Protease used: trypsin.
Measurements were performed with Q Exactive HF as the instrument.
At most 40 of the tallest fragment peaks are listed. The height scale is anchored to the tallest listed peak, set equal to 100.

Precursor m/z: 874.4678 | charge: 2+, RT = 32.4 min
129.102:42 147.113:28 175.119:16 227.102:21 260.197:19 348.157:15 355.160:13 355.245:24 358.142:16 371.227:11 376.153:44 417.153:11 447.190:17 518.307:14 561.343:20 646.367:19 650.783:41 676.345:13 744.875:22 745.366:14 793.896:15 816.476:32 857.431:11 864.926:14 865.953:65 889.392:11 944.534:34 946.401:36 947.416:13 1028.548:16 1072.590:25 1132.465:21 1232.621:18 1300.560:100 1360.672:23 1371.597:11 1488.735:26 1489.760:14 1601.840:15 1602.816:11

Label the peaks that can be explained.
* 147.113 = y1
* 260.197 = y2
* 676.345 = y5
* 355.245 = b3
* 518.307 = b4
* 646.367 = b5
* 816.476 = b7
* 944.534 = b8
* 1072.590 = b9
* 1232.621 = b10
* 1360.672 = b11
* 1488.735 = b12
* 744.875 = b12 2+
* 129.102 = y1-H2O
* 371.227 = y3-NH3
* 865.953 = parent-NH3 2+
* 417.153 = QQC(cam) internal

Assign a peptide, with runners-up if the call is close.
RVVYQGLQQC(cam)QQIK, confident

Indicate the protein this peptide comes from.
Dystroglycan 1 (A0A7M7QWC8), residues 949 to 962 (other genes whose proteins hold it: 1).

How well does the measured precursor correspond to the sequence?
m/z (calc) = 874.4672; error = +0.6 ppm.

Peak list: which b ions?
b3, b4, b5, b7, b8, b9, b10, b11 and b12.